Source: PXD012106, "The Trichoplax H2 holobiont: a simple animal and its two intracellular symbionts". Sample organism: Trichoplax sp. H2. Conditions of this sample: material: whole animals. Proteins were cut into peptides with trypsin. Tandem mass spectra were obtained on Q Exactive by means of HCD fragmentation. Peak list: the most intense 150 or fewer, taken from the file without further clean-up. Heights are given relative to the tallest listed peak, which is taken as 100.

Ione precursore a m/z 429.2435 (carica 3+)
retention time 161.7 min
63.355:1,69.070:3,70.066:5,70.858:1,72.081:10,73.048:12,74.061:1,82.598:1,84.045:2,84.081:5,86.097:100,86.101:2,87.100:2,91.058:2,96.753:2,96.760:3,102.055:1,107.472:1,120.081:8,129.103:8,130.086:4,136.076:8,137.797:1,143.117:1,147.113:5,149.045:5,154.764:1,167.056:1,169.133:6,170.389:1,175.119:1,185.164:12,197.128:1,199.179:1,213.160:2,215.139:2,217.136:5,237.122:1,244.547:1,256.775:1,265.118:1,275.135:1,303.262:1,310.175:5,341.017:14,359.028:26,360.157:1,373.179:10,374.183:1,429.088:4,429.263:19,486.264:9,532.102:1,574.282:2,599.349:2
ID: RTDLLLTYYK (confident)
Precursor error: +0.7 ppm
Intensity explained: 51%
Bonds covered: 7 of 9
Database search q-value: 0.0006
Source protein: Myb-like domain-containing protein (TRIADDRAFT_51630, B3RK55)
Location: 77-86
Interpreted peaks: y1 2+ 74.06, immonium K-NH3 84.08, immonium L/I 86.10, immonium L/I isotope 87.10, y1-H2O 129.10, y1-NH3 130.09, immonium Y 136.08, y1 147.11, int(LT-H2O) 197.13, int(LT) 215.14, y3 2+ 237.12, int(TY) 265.12, y2 310.18, b3 373.18, b3 isotope 374.18, b4 486.26, y4 574.28, b5 599.35